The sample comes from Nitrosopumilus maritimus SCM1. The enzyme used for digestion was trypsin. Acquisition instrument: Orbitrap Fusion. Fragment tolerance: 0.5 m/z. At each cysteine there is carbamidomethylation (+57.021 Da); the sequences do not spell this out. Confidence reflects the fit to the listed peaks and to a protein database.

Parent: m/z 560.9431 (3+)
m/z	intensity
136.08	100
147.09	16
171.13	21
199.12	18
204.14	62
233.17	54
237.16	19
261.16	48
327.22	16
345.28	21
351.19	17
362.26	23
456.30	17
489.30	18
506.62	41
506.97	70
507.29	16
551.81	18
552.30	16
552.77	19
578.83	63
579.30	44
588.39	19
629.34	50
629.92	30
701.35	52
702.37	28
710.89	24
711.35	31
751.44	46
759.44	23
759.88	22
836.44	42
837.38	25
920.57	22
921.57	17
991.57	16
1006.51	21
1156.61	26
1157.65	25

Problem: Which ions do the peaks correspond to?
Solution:
- y1, 147.09
- y2, 204.14
- y5, 489.30
- y7, 701.35
- y7++, 351.19
- y11, 1156.61
- y11++, 578.83
- y12++, 629.34
- y13++, 710.89
- y14+++, 506.97
- b2, 261.16
- b6++, 362.26
- b4-H2O, 507.29
- a2, 233.17
- Imm-Y, 136.08
- y7 M+1, 702.37

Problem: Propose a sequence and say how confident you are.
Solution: YPYTPTEKPDGLDGK
Posterior probability: 99%

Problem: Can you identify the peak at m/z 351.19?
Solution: m/z 351.19 = y7++; the last 7 residues (PDGLDGK), charge 2+.

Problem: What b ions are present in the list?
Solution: b2 and b6.

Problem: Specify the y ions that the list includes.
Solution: y1, y2, y5, y7, y11, y12, y13 and y14.

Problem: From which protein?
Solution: TPR repeat-containing protein (Nmar_0986, A9A3F0), residues 152 to 166.